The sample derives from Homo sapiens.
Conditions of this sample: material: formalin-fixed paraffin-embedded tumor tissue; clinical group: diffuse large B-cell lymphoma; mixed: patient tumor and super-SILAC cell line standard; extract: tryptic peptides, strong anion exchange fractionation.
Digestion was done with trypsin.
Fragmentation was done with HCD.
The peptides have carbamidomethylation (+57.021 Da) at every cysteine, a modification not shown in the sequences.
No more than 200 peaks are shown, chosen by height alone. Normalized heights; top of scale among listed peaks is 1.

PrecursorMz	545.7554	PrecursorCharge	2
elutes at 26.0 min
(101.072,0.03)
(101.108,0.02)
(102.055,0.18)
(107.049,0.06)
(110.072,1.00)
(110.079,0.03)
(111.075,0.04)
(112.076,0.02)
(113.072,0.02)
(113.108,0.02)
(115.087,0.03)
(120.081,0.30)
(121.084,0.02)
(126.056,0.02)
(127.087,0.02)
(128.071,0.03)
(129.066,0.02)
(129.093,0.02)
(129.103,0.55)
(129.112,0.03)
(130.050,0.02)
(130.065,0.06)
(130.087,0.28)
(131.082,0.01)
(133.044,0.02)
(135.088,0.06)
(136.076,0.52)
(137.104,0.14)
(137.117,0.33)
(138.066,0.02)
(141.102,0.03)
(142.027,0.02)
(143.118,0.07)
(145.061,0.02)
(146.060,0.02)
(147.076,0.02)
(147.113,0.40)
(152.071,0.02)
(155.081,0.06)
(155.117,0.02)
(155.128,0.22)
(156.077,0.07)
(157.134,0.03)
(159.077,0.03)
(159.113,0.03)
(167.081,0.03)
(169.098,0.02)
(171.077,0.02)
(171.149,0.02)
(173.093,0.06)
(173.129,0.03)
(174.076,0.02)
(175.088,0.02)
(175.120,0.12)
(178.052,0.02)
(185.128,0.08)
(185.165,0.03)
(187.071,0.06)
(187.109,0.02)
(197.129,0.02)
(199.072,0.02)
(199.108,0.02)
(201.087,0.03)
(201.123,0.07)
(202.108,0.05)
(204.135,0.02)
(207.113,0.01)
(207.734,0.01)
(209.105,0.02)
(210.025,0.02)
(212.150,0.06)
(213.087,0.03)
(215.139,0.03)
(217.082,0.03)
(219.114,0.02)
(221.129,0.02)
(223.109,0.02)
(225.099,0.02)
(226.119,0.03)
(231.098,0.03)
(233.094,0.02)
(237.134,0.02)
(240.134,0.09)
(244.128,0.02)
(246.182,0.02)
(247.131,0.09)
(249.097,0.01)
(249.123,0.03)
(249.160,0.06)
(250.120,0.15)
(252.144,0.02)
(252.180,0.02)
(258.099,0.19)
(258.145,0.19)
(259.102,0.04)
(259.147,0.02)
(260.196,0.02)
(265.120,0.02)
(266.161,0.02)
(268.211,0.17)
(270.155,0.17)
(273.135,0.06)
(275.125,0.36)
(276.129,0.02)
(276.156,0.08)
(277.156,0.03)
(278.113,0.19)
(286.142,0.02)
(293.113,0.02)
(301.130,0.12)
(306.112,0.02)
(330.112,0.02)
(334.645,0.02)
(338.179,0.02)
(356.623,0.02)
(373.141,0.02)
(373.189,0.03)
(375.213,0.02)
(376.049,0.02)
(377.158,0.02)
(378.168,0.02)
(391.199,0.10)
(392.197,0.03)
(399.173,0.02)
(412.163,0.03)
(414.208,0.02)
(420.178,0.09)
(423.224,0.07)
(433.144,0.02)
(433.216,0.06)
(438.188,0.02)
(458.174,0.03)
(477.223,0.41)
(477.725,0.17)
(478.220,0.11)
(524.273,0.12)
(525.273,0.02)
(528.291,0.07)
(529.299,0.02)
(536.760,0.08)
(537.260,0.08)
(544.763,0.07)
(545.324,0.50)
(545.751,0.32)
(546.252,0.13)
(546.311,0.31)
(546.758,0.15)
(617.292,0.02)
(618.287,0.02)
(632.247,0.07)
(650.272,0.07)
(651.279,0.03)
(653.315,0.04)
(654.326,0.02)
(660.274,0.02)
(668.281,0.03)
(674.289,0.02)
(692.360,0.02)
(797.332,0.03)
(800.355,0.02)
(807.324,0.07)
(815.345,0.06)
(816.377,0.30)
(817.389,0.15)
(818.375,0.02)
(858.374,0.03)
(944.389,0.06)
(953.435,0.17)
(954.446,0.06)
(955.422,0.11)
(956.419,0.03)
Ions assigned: 101.11 immonium K, 102.06 immonium E, 110.07 immonium H, 111.08 immonium H 13C, 120.08 immonium F, 121.08 immonium F 13C, 129.10 y1-H2O, 130.09 y1-NH3, 136.08 immonium Y, 147.11 y1, 213.09 int ET-H2O, 221.13 int TF-CO, 231.10 int ET, 247.13 a2, 249.12 int TF, 258.15 y2-H2O, 259.15 y2-H2O 13C, 265.12 int YE-CO, 273.14 int HY-CO, 275.13 b2, 276.13 b2 13C, 276.16 y2, 277.16 y2 13C, 293.11 int YE, 301.13 int HY, 334.65 b5++, 378.17 int ETF, 399.17 b6-H2O++, 420.18 b3-H2O, 423.22 y3, 438.19 b3, 477.22 y7++, 477.73 y7++ 13C, 524.27 y4, 525.27 y4 13C, 545.75 precursor++, 546.25 precursor++ 13C, 546.76 precursor++ 13C2, 650.27 b5-H2O, 651.28 b5-H2O 13C, 653.32 y5, 668.28 b5, 797.33 b6-H2O, 815.35 b6, 816.38 y6, 944.39 b7, 953.44 y7, 954.45 y7 13C
Candidate: HHYETFEK
Conf.: very strong
Mods: none
Theoretical neutral mass: 1089.4880 Da
Precursor mass error: +7.6 ppm
Share of listed intensity explained: 52%
Bond coverage: 7 of 7
From protein: Extracellular serine/threonine protein kinase FAM20C (FAM20C, Q8IXL6)
Location: 460-467
Organism: Homo sapiens
Stretches of unproven order: none